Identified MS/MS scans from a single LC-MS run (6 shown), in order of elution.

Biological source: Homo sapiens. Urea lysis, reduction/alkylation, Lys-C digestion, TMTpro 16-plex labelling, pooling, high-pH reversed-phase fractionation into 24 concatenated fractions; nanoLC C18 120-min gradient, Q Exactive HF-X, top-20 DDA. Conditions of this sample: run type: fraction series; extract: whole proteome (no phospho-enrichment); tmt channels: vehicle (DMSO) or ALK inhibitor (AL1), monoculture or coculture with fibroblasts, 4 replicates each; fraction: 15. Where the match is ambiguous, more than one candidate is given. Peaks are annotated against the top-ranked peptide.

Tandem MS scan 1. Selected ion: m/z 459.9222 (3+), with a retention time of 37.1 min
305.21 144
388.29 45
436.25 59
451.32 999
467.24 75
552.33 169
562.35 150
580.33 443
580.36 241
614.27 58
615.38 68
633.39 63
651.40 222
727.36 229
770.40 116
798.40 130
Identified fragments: 305.21 -> tag ion; 451.32 -> y1; 467.24 -> b3; 552.33 -> a4; 562.35 -> y2-H2O; 580.33 -> b4; 580.36 -> y2; 633.39 -> y3-H2O; 651.40 -> y3; 727.36 -> b5; 770.40 -> a6; 798.40 -> b6
Ranked matches:
1. FRYLM(+15.99)AEK(+304.21), 99%

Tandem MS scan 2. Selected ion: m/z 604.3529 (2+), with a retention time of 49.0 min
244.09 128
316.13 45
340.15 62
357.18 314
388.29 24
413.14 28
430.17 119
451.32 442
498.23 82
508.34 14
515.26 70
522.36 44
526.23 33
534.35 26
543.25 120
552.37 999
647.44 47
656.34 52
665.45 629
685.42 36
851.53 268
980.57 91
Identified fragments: 244.09 -> internal NE; 316.13 -> internal EW; 340.15 -> b3-NH3; 357.18 -> b3; 430.17 -> internal NEW; 451.32 -> y1; 515.26 -> a4; 526.23 -> b4-NH3; 534.35 -> y2-H2O; 543.25 -> b4; 552.37 -> y2; 647.44 -> y3-H2O; 656.34 -> b5; 665.45 -> y3; 851.53 -> y4; 980.57 -> y5
Ranked matches:
1. INEWLTK(+304.21), 99%

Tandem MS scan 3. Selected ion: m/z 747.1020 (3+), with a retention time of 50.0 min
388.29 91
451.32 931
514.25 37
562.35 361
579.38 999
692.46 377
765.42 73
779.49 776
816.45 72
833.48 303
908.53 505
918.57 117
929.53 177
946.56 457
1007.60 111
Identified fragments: 451.32 -> y1; 514.25 -> internal PSTVE; 562.35 -> y2-NH3; 579.38 -> y2; 692.46 -> y3; 779.49 -> y4; 816.45 -> b5-NH3; 833.48 -> b5; 908.53 -> y5; 918.57 -> a6; 929.53 -> b6-NH3; 946.56 -> b6; 1007.60 -> y6
Ranked matches:
1. (+304.21)-RSVGELPSTVESLQK(+304.21) with an M+1 precursor, 99%

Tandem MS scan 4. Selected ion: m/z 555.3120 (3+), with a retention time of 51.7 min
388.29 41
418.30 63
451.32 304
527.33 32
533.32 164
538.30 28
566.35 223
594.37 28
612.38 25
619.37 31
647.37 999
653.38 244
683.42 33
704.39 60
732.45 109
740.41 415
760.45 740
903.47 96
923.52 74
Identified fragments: 418.30 -> b1; 451.32 -> y1; 533.32 -> b2; 566.35 -> y2; 619.37 -> a3; 647.37 -> b3; 653.38 -> y3; 732.45 -> a4; 740.41 -> y4; 760.45 -> b4; 903.47 -> y5; 923.52 -> b5
Ranked matches:
1. (+304.21)-LDNIYSSDK(+304.21) with an M+1 precursor, 99%

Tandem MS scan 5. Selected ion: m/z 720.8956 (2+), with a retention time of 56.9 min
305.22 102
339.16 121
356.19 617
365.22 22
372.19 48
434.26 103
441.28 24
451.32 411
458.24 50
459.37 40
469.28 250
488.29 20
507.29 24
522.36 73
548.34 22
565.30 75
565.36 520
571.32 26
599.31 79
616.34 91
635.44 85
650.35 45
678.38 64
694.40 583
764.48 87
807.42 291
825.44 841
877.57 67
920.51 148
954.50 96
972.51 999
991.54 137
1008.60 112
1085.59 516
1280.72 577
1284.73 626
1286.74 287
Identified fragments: 305.22 -> tag ion; 339.16 -> b3-NH3; 356.19 -> b3; 441.28 -> a4; 451.32 -> y1; 469.28 -> b4; 548.34 -> y2-NH3; 565.36 -> y2; 599.31 -> b5-NH3; 616.34 -> b5; 694.40 -> y3; 825.44 -> y4; 954.50 -> y5-H2O; 972.51 -> y5; 1085.59 -> y6
Ranked matches:
1. NLQLFMENK(+304.21), 99%

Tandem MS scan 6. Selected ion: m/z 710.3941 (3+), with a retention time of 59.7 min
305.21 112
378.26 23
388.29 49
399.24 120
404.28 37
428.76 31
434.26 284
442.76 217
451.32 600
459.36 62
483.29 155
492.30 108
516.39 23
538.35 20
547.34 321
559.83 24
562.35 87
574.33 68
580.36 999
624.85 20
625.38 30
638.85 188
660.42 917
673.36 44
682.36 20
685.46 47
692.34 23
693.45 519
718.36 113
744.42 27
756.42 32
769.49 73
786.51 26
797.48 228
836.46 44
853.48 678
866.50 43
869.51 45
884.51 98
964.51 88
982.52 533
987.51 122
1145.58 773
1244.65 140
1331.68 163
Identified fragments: 305.21 -> tag ion; 399.24 -> b4++; 434.26 -> b1; 442.76 -> b5++; 451.32 -> y1; 483.29 -> b6-H2O++; 492.30 -> b6++; 547.34 -> b2; 562.35 -> y2-H2O; 580.36 -> y2; 660.42 -> b3; 693.45 -> y3; 718.36 -> b9++; 769.49 -> a4; 797.48 -> b4; 836.46 -> y4-NH3; 853.48 -> y4; 866.50 -> b5-H2O; 884.51 -> b5; 964.51 -> y5-H2O; 982.52 -> y5; 1145.58 -> y6; 1244.65 -> y7; 1331.68 -> y8
Ranked matches:
1. (+304.21)-EILHSVYEC(+57.02)IEK(+304.21) with an M+1 precursor, 99%